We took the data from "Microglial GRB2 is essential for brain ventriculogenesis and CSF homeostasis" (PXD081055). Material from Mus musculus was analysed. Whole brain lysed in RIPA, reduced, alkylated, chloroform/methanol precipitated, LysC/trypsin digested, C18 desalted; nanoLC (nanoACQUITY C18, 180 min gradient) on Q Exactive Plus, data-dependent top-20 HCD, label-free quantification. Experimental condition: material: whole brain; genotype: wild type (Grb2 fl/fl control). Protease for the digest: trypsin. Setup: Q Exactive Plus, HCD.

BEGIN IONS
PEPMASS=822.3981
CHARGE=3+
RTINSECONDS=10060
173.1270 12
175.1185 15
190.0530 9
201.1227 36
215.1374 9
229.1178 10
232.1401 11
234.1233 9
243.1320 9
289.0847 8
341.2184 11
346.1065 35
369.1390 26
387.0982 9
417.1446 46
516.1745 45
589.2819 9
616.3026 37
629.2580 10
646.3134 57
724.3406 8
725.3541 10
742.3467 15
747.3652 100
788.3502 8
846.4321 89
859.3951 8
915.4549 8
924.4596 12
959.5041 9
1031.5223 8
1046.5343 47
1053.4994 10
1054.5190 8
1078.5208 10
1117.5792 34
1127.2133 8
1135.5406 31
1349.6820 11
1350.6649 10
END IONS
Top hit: (+42.01)-MDGAMVAGDLLTLGYDALPEGASR
How sure: 90%
Molecular formula: C105H169N27O37S2; Calculated mass: 2464.1614 Da; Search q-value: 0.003; Protein match: Family with sequence similarity 98, member C (Fam98c, E9PYD1); Location: 1-24; Taxon: Mus musculus; Precursor neutral mass: 2464.172 Da; Order not fixed by the main ion series: M1-D2, V6-L11, T12-L13, D16-L18, P19-S23
Fragment assignments:
m/z 175.1185: y1 +R
m/z 616.3026: y6
m/z 915.4549: y9 +DAL
m/z 1078.5208: y10 +Y
m/z 1135.5406: y11 +G
m/z 1349.6820: y13 +TL
m/z 959.5041: y19^2
m/z 289.0847: b2 +(+42.01)-MD
m/z 346.1065: b3 +G
m/z 417.1446: b4 +A